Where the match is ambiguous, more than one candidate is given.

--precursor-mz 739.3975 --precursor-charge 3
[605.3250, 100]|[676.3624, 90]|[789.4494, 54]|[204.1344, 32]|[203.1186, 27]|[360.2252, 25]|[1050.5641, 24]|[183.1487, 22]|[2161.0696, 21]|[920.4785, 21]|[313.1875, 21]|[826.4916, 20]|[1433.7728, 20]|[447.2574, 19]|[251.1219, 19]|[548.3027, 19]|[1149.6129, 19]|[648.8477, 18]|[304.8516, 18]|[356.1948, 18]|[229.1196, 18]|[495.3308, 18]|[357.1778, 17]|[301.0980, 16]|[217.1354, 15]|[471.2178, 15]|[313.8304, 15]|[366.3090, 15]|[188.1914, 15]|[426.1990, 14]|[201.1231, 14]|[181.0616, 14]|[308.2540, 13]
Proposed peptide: AGLDNPSKPIGVFMLAGTSGVGK
Confidence: 99%
Mods: none | Theoretical neutral mass: 2215.1671 Da | Mass error: +1.6 ppm | Matched intensity: 65% | Bonds covered: 13 of 22 | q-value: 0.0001 | Precursor neutral mass: 2215.171 Da
Peak identities: 204.13 (y_2 +GK), 360.23 (y_4 +GV), 447.26 (y_5 +S), 548.30 (y_6 +T), 605.33 (y_7 +G), 676.36 (y_8 +A), 789.45 (y_9 +L), 920.48 (y_10 +M), 1433.77 (y_15), 357.18 (b_4), 471.22 (b_5 +N), 1050.56 (b_11), 1149.61 (b_12 +V), 648.85 (b_13++ +F), 201.12 (int LD-CO), 229.12 (int LD), 313.19 (int PSK)

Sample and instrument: Proteins were digested with trypsin. MS2 spectra: HCD, acquired on Q Exactive.